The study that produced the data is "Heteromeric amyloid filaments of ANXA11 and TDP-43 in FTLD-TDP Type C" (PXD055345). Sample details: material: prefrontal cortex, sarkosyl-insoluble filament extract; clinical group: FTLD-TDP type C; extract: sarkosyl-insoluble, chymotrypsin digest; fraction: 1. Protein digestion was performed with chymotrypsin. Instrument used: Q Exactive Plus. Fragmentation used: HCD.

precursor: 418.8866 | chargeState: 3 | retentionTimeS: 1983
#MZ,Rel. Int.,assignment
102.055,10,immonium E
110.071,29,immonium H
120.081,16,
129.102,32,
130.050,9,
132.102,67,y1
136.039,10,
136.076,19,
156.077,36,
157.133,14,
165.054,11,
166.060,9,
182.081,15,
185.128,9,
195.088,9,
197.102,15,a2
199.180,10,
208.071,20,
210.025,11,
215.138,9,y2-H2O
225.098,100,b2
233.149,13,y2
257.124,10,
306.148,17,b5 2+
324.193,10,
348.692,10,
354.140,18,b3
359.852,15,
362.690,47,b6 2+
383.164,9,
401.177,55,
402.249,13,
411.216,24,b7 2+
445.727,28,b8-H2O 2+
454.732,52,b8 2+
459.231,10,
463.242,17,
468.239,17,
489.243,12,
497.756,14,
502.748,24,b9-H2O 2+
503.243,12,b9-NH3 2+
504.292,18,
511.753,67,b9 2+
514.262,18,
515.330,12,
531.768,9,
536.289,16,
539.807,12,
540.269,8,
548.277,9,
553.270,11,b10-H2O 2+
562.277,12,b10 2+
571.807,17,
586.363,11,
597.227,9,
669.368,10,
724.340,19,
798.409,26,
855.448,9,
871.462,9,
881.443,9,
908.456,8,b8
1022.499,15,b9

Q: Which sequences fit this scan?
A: SHETRLPSNTL (0.99)

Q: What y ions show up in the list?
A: y1 and y2.

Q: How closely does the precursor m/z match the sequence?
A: The theoretical value, m/z 418.8861, yields a relative error of +1.2 ppm.

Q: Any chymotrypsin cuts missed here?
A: No.

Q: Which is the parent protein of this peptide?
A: DNA-dependent protein kinase catalytic subunit (PRKDC, P78527), residues 2526 to 2536.